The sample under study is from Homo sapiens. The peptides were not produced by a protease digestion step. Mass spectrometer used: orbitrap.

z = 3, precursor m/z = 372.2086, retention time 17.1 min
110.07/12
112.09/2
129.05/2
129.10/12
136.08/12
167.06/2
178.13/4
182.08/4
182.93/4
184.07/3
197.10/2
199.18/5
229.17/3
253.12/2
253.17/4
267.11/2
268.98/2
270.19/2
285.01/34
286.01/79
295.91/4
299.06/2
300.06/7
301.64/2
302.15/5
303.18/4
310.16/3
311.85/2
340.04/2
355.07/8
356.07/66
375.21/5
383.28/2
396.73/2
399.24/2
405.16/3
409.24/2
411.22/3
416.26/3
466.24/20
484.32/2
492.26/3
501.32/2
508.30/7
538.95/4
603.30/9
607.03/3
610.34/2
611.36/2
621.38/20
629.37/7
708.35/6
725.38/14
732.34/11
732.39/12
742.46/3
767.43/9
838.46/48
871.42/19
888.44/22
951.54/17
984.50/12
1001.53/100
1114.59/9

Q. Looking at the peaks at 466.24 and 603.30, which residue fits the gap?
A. The difference is 137.06, which corresponds to histidine (H), residue mass 137.06.

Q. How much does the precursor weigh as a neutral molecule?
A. Taking the proton mass 1.00728 off the m/z and then multiplying by 3 gives 1113.604 Da.

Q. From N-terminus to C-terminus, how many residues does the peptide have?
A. Residue count: 9.

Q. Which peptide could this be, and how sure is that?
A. LIREHGRAY
P(correct): 99%

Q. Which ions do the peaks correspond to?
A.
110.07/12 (immonium H)
112.09/2 (immonium R-NH3)
129.05/2 (?)
129.10/12 (?)
136.08/12 (immonium Y)
167.06/2 (?)
178.13/4 (?)
182.08/4 (y1)
182.93/4 (?)
184.07/3 (?)
197.10/2 (?)
199.18/5 (a2)
229.17/3 (?)
253.12/2 (y2)
253.17/4 (?)
267.11/2 (?)
268.98/2 (?)
270.19/2 (?)
285.01/34 (?)
286.01/79 (?)
295.91/4 (?)
299.06/2 (?)
300.06/7 (?)
301.64/2 (?)
302.15/5 (y5++)
303.18/4 (?)
310.16/3 (?)
311.85/2 (?)
340.04/2 (?)
355.07/8 (?)
356.07/66 (?)
375.21/5 (?)
383.28/2 (b3)
396.73/2 (?)
399.24/2 (IRE internal)
405.16/3 (?)
409.24/2 (?)
411.22/3 (?)
416.26/3 (?)
466.24/20 (y4)
484.32/2 (?)
492.26/3 (y8-H2O++)
501.32/2 (?)
508.30/7 (?)
538.95/4 (?)
603.30/9 (y5)
607.03/3 (?)
610.34/2 (?)
611.36/2 (?)
621.38/20 (?)
629.37/7 (?)
708.35/6 (?)
725.38/14 (?)
732.34/11 (y6)
732.39/12 (?)
742.46/3 (?)
767.43/9 (?)
838.46/48 (?)
871.42/19 (y7-NH3)
888.44/22 (y7)
951.54/17 (?)
984.50/12 (y8-NH3)
1001.53/100 (y8)
1114.59/9 (?)

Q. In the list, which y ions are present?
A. y1, y2, y4, y5, y6, y7 and y8.

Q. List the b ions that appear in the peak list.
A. b3.

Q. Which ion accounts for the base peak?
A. The ion y8 accounts for m/z 1001.53: the last 8 residues (IREHGRAY), charge 1+.

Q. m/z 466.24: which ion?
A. It is y4 at m/z 466.24: the last 4 residues (GRAY), charge 1+.